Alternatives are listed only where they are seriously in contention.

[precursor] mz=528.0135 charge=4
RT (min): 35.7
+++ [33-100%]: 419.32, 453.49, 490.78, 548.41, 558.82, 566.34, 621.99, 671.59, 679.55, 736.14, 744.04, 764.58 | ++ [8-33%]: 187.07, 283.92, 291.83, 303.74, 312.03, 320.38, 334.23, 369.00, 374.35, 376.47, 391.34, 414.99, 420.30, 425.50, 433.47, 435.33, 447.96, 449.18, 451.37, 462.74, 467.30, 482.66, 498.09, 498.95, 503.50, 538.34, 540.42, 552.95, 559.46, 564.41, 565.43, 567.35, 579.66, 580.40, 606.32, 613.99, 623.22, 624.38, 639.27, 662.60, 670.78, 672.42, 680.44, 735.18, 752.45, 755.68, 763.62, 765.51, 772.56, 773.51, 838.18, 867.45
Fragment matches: 451.37 = y1+ | 564.41 = y2+ | 540.42 = y6++ | 621.99 = y7++ | 679.55 = y8++ | 453.49 = y8+++ | 744.04 = y9++ | 772.56 = y10++ | 419.32 = b1+ | 566.34 = b2+ | 752.45 = b4+ | 867.45 = b5+ | 606.32 = b3-NH3+ | 391.34 = a1+ | 538.34 = a2+ | 420.30 = b1+ isotope | 565.43 = y2+ isotope | 567.35 = b2+ isotope
Putative IDs:
- [iTRAQ8plex]-NFGEDM[Dioxidation]DDERLK[iTRAQ8plex] (0.90)
Molecular formula: C74[13C]14H141N23[15N]2O32S | Error: -2.7 ppm | Matched intensity: 38% | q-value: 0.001 | Neutral mass: 2108.025 Da

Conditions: Sample species: Rattus rattus. Sample conditions: material: INS-1E insulinoma cells; strain: INS-1E. Cleavage enzyme: trypsin. MS instrument: LTQ Orbitrap Velos | fragmentation: CID. MS2 resolution: low (0.5 m/z tolerance).